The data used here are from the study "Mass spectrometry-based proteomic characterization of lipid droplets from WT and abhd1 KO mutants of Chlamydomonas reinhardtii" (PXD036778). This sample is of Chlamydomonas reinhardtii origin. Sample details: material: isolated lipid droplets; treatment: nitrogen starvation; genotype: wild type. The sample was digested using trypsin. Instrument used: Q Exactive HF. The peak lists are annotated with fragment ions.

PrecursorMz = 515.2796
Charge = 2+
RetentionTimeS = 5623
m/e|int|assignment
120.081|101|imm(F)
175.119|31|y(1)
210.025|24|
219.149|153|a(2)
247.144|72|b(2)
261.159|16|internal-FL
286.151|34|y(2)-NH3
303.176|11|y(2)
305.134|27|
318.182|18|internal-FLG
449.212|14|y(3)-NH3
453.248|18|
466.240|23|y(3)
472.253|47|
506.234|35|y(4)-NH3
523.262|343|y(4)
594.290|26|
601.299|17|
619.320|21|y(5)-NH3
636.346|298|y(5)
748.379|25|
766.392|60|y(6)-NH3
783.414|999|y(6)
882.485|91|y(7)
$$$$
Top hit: FVFLGYQR, 0.99
Chemical formula: C51H72N12O11 | Theoretical neutral mass: 1028.5444 Da | Precursor error: +0.3 ppm | Share of listed intensity explained: 93% | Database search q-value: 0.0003 | Protein's organism: Chlamydomonas reinhardtii